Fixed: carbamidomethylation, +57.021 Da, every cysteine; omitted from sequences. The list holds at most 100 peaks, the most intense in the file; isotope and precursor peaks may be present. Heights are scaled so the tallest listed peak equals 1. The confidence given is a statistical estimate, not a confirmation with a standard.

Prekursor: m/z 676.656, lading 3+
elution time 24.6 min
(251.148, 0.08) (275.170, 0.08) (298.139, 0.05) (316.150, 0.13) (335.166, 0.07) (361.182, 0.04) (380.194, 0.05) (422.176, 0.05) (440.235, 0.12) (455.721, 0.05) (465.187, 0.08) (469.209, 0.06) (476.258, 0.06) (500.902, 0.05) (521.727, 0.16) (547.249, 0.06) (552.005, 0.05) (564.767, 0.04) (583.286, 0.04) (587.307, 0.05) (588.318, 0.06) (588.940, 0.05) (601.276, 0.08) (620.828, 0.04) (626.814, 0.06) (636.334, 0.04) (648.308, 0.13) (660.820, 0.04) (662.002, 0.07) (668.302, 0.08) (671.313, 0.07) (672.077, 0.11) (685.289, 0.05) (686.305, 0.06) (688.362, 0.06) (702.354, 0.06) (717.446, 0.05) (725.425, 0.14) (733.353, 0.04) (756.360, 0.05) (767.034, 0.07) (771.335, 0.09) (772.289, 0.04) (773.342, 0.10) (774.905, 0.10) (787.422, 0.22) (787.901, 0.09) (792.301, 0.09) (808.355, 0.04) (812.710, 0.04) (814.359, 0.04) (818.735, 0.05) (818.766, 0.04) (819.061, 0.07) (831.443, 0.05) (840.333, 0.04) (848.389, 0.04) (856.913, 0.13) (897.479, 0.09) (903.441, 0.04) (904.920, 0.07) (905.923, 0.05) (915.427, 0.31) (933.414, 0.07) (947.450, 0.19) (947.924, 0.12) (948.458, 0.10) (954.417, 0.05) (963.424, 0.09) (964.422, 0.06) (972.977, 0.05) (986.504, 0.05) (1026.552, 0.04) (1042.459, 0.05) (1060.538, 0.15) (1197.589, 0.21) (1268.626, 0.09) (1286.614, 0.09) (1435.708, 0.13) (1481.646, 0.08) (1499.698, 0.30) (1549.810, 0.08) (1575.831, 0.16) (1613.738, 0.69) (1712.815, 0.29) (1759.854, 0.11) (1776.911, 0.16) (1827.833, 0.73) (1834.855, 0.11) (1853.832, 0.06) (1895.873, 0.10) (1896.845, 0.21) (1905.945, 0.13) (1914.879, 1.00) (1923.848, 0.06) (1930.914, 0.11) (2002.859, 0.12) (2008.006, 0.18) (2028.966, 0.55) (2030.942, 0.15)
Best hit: LSDVNCAAHLCSLFHQR
Certainty: 0.99
Molecular formula: C85H134N28O26S2; Monoisotopic mass: 2026.9465 Da; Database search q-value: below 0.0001; Organism: Mus musculus
Explained peaks: 440.235 [y3]; 587.307 [y4]; 787.422 [y6]; 947.450 [y7]; 1060.538 [y8]; 1197.589 [y9]; 1268.626 [y10]; 1499.698 [y12]; 1613.738 [y13]; 1712.815 [y14]; 856.913 [y14 2+]; 1827.833 [y15]; 1914.879 [y16]; 316.150 [b3]; 1853.832 [b16]; 848.389 [y14-NH3 2+]; 1896.845 [y16-H2O]; 298.139 [b3-H2O]; 251.148 [int. HL]; 948.458 [y7 isotope]

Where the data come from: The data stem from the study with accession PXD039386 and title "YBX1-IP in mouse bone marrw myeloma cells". The sample was sourced from Mus musculus. Digestion was done with trypsin. These are CID spectra acquired on Q Exactive HF.